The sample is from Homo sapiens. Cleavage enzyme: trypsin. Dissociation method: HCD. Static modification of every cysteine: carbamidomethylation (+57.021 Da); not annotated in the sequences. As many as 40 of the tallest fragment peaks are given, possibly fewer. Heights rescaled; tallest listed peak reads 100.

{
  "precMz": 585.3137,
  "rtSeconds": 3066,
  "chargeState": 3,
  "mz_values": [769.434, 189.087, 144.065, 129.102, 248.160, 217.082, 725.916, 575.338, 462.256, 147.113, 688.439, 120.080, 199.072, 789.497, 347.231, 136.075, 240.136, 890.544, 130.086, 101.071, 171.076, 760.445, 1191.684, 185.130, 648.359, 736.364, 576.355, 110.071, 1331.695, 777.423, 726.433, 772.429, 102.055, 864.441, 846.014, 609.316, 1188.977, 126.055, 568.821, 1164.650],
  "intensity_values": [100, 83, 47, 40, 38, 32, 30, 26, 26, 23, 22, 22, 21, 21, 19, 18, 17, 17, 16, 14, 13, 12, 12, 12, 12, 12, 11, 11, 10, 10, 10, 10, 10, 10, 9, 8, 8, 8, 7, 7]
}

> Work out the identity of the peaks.
y1 +K (147.113); y2 +T (248.160); y3 +V (347.231); y4 +D (462.256); y5 +L (575.338); y12^2 (725.916); y13^2 +S (769.434); b2 +DT (217.082); b6 (736.364); y1-18 (129.102); y1-17 (130.086); b2-18 (199.072); a2 (189.087); immonium Q (101.071); immonium Y (136.075)

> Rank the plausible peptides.
DTSYRLQTTLLDVTK - 99%